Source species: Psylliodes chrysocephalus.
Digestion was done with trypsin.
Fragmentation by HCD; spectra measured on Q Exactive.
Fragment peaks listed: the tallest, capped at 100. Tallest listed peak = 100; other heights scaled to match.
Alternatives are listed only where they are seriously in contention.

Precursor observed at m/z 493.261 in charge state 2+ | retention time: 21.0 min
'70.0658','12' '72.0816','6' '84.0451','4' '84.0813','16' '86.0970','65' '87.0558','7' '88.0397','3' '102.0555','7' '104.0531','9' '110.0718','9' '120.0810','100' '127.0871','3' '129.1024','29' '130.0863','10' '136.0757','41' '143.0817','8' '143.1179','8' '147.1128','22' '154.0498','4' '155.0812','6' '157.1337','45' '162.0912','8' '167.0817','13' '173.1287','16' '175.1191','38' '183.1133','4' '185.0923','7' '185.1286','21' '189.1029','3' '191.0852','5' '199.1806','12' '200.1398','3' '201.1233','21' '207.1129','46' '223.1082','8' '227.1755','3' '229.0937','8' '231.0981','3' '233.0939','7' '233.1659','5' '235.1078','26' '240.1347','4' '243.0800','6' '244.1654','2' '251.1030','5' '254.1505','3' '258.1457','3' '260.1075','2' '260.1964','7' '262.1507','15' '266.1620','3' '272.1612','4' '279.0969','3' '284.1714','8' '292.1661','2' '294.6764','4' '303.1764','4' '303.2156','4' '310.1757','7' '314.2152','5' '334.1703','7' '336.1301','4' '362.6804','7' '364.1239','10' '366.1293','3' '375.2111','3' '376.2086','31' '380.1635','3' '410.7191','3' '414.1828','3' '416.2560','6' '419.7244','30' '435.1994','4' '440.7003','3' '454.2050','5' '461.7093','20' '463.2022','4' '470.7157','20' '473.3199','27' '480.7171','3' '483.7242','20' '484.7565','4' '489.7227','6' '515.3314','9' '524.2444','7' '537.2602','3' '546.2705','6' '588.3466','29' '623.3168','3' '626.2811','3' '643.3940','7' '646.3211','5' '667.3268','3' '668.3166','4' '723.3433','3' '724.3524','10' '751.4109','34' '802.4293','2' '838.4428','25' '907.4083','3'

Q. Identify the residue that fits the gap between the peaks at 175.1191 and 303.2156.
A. A gap of 128.0965 fits lysine (K), residue mass 128.0950.

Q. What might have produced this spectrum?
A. FSYDGLKR
Posterior probability: 99%

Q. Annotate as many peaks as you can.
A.
- y1 +R, 175.12
- y2 +K, 303.22
- y4 +GL, 473.32
- y5 +D, 588.35
- y5^2, 294.68
- y6 +Y, 751.41
- y6^2, 376.21
- y7 +S, 838.44
- y7^2, 419.72
- b2 +FS, 235.11
- y7-H2O^2, 410.72
- b3-H2O, 380.16
- a2, 207.11
- SY-CO internal, 223.11
- SY-H2O internal, 233.09
- SY internal, 251.10
- YD internal, 279.10
- SYD internal, 366.13
- immonium K-NH3, 84.08
- immonium L/I, 86.10
- immonium D, 88.04
- immonium F, 120.08
- immonium Y, 136.08

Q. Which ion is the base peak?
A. The peak at m/z 120.0810 is immonium F: the immonium ion of phenylalanine.